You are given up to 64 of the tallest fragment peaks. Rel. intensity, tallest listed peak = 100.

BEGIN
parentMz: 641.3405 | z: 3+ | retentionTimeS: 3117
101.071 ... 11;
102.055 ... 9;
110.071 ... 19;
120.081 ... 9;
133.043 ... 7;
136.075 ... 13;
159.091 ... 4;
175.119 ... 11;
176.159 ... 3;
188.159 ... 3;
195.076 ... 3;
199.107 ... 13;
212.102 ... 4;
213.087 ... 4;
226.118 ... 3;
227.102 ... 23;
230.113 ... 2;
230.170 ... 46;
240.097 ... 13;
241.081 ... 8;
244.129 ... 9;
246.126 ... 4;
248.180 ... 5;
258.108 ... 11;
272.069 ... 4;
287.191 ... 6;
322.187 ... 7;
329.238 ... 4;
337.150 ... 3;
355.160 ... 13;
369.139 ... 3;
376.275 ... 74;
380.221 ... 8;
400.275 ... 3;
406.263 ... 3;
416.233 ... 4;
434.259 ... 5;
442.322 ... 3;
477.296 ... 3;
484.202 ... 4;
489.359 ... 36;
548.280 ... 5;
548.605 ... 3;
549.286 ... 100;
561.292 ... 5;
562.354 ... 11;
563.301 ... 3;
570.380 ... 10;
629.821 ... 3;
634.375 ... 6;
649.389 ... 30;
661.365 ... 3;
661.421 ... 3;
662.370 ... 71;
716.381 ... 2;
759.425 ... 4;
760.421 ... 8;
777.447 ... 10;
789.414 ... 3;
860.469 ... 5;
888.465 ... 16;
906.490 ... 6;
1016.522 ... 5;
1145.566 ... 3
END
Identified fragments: 376.28 is y(1)+, 489.36 is y(2)+, 649.39 is y(3)+, 777.45 is y(4)+, 906.49 is y(5)+, 287.19 is b(1)+, 434.26 is b(2)+, 549.29 is b(3)+, 662.37 is b(4)+, 759.43 is b(5)+, 888.47 is b(6)+, 1016.52 is b(7)+, 1145.57 is b(8)+, 760.42 is y(4)-NH3+, 406.26 is a(2)+, 634.38 is a(4)+, 860.47 is a(6)+, 199.11 is internal-PE-CO, 227.10 is internal-PE, 230.11 is internal-EQ-CO, 240.10 is internal-EQ-H2O, 258.11 is internal-EQ, 337.15 is internal-PEQ-H2O, 355.16 is internal-PEQ, 484.20 is internal-PEQE, 101.07 is immonium Q, 102.06 is immonium E, 120.08 is immonium F, 133.04 is immonium C(cam), 230.17 is intact tag
Top hit: (tmt)-GFDLPEQEQC(cam)LK(tmt)
How sure: confident
PTMs: a TMT 6/10/11-plex tag on the N-terminus, carbamidomethylation on C10 and a TMT 6/10/11-plex tag on K12
Elemental formula: C79[13C]8H138N18[15N]2O26S
Cleavages seen: 11 of 11
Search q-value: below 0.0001
Source protein: Interferon gamma inducible protein 47 (Ifi47, Q99M59)
Residues: 308-319
Organism: Mus musculus
Precursor neutral mass: 1921.000 Da
Stretches of unproven order: none

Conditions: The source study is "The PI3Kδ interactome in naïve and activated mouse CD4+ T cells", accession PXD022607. The sample was sourced from Mus musculus. Sample details: material: CD4+ T cell blasts; extract: streptavidin affinity purification; mixed: p110δ-AviTag vs control pull-down, unstimulated vs TCR-stimulated. Digestion of the proteins employed trypsin. Peptides were fragmented with HCD and the spectra were recorded on Q Exactive Plus.